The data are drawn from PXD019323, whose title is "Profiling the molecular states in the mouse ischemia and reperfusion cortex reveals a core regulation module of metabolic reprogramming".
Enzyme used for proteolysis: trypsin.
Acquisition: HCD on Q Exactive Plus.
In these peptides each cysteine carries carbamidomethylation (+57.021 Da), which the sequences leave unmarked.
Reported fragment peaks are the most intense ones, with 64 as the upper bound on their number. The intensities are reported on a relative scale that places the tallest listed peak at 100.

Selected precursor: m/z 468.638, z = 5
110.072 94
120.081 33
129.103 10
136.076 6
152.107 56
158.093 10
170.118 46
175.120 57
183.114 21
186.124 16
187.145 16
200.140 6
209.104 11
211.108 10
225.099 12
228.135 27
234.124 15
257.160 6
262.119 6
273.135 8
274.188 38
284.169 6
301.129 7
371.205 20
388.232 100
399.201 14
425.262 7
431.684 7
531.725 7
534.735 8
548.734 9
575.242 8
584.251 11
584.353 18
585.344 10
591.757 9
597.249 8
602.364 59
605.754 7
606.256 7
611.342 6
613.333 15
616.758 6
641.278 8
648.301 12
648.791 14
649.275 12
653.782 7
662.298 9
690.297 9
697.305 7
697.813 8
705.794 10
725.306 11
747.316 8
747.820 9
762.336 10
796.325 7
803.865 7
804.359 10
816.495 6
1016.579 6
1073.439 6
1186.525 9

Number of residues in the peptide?
Peptide length = 19 residues.

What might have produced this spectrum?
LNFSHGTHEYHAETIK[hydroxyisobutyryl]NVR - 90%

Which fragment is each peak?
Imm-H (110.072), Imm-F (120.081), Imm-Y (136.076), y1-NH3+ (158.093), y1+ (175.120), a2+ (200.140), int. HA (209.104), b2-NH3+ (211.108), int. SH (225.099), b2+ (228.135), int. NF-CO (234.124), y2-NH3+ (257.160), int. NF (262.119), int. YH-CO (273.135), y2+ (274.188), int. YH (301.129), y3-NH3+ (371.205), y3+ (388.232), y4-H2O+ (584.353), y4+ (602.364), b11-NH3++ (653.782), b11++ (662.298), b12++ (697.813), b13++ (762.336), b14-H2O++ (803.865), b14-H2O++ 13C (804.359), y6+ (816.495), y8+ (1016.579), b10+ (1186.525)